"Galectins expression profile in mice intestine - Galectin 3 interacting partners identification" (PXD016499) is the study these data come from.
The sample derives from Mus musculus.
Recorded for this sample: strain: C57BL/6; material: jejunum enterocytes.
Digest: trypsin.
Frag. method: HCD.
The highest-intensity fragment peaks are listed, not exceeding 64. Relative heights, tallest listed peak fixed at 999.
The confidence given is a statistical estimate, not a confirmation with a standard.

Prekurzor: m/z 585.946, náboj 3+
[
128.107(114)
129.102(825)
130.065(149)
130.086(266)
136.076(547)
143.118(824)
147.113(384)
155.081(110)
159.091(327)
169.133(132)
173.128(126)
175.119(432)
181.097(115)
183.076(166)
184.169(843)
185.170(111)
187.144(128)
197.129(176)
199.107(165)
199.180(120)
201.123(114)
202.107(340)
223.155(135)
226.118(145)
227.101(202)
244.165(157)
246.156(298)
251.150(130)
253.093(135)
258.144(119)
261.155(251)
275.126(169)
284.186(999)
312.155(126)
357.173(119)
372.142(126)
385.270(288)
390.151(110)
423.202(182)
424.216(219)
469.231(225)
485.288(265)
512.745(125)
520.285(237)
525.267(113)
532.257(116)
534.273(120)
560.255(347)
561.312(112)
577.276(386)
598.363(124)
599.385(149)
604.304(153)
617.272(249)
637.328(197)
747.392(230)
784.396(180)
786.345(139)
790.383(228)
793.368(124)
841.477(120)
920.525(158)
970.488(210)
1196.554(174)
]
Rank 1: (cam)-LDHHPEWFNVYNK
Certainty: favoured
Lower-ranked matches: LDH(cam)HPEWFNVYNK (outside chance); LD(cam)HHPEWFNVYNK (outside chance)
Localization is not certain.
Organism: Mus musculus
Precursor neutral mass: 1754.816 Da
Peak assignments, assuming the first:
| m/z | ion |
|---|---|
| 129.102 | y1-18 |
| 130.086 | y1-17 |
| 136.076 | imm Y |
| 143.118 | a1 |
| 147.113 | y1 |
| 159.091 | imm W |
| 258.144 | a2 |
| 261.155 | y2 |
| 390.151 | DHH internal |
| 423.202 | b3 |
| 424.216 | y3 |
| 532.257 | a4 |
| 560.255 | b4 |
| 617.272 | b9^2+ |
| 637.328 | y5 |
| 784.396 | y6 |
| 786.345 | b6 |
| 793.368 | y12^2+ |
| 970.488 | y7 |
| 1196.554 | y9 |